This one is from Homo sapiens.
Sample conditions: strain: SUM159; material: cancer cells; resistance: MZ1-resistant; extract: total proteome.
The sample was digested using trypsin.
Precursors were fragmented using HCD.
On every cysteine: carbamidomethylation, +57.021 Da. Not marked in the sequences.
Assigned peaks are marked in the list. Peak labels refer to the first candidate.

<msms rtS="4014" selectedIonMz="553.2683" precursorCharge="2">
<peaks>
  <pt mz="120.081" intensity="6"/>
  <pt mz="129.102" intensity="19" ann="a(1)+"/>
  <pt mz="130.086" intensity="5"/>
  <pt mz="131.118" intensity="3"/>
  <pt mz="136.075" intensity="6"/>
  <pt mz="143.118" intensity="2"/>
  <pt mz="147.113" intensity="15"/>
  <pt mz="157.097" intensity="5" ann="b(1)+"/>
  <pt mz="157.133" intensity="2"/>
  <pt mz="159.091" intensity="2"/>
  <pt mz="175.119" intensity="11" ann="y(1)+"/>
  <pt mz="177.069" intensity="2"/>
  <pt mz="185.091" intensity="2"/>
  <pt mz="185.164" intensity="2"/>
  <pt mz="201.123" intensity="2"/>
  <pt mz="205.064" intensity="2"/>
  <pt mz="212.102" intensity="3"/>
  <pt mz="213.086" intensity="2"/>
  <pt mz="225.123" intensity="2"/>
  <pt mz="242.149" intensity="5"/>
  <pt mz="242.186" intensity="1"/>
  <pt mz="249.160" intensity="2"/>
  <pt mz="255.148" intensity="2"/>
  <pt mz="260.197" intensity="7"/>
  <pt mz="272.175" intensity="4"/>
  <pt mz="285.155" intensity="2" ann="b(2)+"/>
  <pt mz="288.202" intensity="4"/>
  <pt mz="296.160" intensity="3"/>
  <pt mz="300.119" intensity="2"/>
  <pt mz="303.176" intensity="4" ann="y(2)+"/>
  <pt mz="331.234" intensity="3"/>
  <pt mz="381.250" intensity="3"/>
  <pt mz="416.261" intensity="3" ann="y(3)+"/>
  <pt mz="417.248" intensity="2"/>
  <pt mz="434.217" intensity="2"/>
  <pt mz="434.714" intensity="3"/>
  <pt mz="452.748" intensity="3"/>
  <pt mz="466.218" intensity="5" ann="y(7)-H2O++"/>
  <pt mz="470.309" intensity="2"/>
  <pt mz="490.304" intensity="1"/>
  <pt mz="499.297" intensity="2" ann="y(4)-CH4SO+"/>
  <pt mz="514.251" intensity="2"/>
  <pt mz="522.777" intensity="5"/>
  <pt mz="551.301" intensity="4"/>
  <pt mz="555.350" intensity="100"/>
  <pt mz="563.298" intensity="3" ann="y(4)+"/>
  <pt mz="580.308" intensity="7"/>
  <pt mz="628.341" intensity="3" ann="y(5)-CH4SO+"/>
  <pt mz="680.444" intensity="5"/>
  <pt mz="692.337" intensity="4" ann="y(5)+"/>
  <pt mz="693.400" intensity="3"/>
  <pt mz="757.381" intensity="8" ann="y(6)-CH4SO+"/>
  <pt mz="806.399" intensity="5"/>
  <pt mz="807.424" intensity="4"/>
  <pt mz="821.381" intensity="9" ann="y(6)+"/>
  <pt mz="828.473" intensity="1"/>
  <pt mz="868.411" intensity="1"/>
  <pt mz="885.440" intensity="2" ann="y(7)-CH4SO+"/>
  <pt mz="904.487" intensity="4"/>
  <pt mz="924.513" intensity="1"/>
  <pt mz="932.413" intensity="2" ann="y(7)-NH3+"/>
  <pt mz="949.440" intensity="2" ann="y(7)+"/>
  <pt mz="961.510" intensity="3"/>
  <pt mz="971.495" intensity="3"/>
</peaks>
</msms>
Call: (carb)-LQEEM(ox)LQR
Reliability: 0.90
Mods: carbamylation on the N-terminus and oxidation on M5; Monoisotopic mass: 1104.5234 Da; Matched intensity: 25%; Backbone bonds with an ion: 7 of 7; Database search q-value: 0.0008; Organism: Homo sapiens